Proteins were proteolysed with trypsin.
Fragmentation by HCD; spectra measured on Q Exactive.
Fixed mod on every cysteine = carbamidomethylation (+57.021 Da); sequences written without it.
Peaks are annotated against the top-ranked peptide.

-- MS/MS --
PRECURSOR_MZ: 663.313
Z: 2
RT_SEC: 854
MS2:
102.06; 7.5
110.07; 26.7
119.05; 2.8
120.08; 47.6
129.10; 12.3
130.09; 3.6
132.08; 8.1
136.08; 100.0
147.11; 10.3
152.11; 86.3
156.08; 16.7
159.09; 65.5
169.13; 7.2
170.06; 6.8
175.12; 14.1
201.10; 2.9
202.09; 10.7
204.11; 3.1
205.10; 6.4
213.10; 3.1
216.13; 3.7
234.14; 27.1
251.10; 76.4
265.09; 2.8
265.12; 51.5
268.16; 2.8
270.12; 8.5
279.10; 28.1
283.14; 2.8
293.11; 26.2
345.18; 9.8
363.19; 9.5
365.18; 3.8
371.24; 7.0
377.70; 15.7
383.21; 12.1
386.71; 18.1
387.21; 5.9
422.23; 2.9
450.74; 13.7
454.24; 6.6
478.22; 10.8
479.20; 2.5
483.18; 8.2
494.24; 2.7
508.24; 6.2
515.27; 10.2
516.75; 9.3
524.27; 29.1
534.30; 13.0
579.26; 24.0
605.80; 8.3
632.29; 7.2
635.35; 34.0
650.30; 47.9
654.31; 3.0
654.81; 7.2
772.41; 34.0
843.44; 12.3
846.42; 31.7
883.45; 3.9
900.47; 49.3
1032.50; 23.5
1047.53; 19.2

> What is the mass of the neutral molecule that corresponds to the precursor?
The expression (m/z − 1.00728) × 2 evaluates to 1324.611 Da.

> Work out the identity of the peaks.
mz,ion
175.12,y1 +R
371.24,y2 +K(cr)
534.30,y3 +Y
635.35,y4 +T
772.41,y5 +H
386.71,y5^2+
843.44,y6 +A
422.23,y6^2+
900.47,y7 +G
450.74,y7^2+
1047.53,y8 +F
524.27,y8^2+
605.80,y9^2+ +Y
279.10,b2 +DY
483.18,b4 +FG
377.70,y5-H2O^2+
883.45,y7-NH3
515.27,y8-H2O^2+
251.10,a2
654.31,prec-H2O^2+
654.81,prec-NH3^2+
205.10,internal-FG
265.12,internal-TY
110.07,imm(H)
120.08,imm(F)
136.08,imm(Y)

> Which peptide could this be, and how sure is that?
* DYFGAHTYK(cr)R - probable

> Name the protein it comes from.
6-phosphogluconate dehydrogenase, decarboxylating (gnd, P00350), residues 446 to 455.